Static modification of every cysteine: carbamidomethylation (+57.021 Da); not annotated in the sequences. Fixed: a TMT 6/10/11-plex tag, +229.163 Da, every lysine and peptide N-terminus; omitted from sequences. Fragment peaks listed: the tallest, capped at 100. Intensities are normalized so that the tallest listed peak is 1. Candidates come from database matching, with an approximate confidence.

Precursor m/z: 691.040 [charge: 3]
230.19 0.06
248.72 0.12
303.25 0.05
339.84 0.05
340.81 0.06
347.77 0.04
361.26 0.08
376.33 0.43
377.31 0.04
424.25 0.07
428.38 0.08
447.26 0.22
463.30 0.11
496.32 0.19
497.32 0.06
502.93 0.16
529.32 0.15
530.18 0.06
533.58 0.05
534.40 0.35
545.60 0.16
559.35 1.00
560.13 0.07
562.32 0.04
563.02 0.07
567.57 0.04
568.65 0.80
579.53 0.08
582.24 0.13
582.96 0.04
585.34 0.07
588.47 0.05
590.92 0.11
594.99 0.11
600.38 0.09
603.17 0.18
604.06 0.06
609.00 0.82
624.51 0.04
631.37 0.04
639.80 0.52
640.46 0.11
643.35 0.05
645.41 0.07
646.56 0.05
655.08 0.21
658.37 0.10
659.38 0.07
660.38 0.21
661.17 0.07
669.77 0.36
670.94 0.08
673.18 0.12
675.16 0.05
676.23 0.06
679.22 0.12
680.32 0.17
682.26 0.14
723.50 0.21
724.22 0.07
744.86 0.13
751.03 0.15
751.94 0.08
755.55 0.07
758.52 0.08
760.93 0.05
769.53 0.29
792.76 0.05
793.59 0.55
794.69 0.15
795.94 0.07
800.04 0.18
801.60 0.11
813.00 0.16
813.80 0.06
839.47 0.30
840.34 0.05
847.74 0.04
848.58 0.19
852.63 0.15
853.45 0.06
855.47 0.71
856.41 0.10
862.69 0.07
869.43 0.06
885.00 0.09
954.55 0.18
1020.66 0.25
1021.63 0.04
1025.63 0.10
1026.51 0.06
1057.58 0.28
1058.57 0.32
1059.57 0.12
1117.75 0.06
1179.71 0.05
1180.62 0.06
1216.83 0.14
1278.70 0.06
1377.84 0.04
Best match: unknown
Precursor neutral mass: 2070.098 Da

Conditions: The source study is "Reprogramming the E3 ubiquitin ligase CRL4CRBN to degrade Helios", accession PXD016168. Source organism: Homo sapiens. Sample details: run type: fraction series; strain: Jurkat; material: cells; health: T-cell acute lymphoblastic leukemia cell line; time: 4 hours; tmt channels: vehicle (DMSO) x3, ALV1 1 µM, ALV2 1 µM; fraction: 19. Peptides were generated by digestion with trypsin. Fragment spectra were generated by CID and measured on Orbitrap Fusion Lumos. The fragment scans are low resolution (about ±0.5 m/z).